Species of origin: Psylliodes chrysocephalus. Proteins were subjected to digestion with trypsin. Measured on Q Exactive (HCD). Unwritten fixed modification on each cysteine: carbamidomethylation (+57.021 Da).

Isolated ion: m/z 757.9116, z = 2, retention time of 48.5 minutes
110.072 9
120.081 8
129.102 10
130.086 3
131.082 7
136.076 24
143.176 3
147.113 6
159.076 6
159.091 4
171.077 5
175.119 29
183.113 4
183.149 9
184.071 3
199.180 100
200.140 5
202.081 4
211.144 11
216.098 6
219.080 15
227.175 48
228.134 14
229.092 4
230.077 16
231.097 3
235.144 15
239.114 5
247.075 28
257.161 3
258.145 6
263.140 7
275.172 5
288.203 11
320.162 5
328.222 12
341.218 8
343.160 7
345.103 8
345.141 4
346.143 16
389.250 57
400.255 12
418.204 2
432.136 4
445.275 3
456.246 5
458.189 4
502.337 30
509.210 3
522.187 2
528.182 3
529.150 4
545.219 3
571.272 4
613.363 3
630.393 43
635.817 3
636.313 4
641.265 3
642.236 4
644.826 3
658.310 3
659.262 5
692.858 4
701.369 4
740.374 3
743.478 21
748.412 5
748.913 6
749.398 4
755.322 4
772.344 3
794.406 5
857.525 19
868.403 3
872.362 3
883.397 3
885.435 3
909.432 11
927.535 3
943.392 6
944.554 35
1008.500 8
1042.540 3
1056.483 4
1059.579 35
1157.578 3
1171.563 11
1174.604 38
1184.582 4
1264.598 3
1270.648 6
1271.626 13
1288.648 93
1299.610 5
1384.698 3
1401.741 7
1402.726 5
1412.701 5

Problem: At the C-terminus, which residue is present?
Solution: R = arginine.

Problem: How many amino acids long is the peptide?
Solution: Its length is 13 residues.

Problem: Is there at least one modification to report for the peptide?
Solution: The answer is no.

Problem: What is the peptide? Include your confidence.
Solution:
1. ILNDDSNLQITIR [99%]

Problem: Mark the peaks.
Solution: 199.180 is a2 | 1288.648 is y11 | 389.250 is y3 | 227.175 is b2 | 630.393 is y5 | 1174.604 is y10 | 944.554 is y8 | 1059.579 is y9 | 502.337 is y4 | 175.119 is y1 | 743.478 is y6 | 857.525 is y7 | 230.077 is int. ND | 228.134 is int. LN | 1271.626 is y11-NH3 | 328.222 is int. ITI | 288.203 is y2 | 345.103 is int. NDD | 341.218 is b3 | 1401.741 is y12 | 343.160 is int. LND | 748.913 is precursor-H2O++ | 1270.648 is y11-H2O | 456.246 is b4 | 200.140 is int. LN-CO | 755.322 is b7-NH3 | 202.081 is int. SN | 701.369 is y12++ | 636.313 is y11-NH3++ | 749.398 is precursor-NH3++ | 571.272 is b5 | 458.189 is int. LNDD | 432.136 is int. NDDS | 692.858 is y12-NH3++ | 772.344 is b7 | 644.826 is y11++ | 613.363 is y5-NH3 | 184.071 is int. SN-H2O | 635.817 is y11-H2O++ | 1157.578 is y10-NH3 | 885.435 is b8 | 868.403 is b8-NH3 | 658.310 is b6 | 1384.698 is y12-NH3 | 927.535 is y8-NH3
Likely interfering peptide: DMVYVDYENIQK, charge 2, m/z 758.85; its peaks: 147.113 is y1 | 247.075 is b2 | 275.172 is y2 | 346.143 is b3 | 509.210 is b4 | 794.406 is y6 | 909.432 is y7 | 1008.500 is y8 | 1171.563 is y9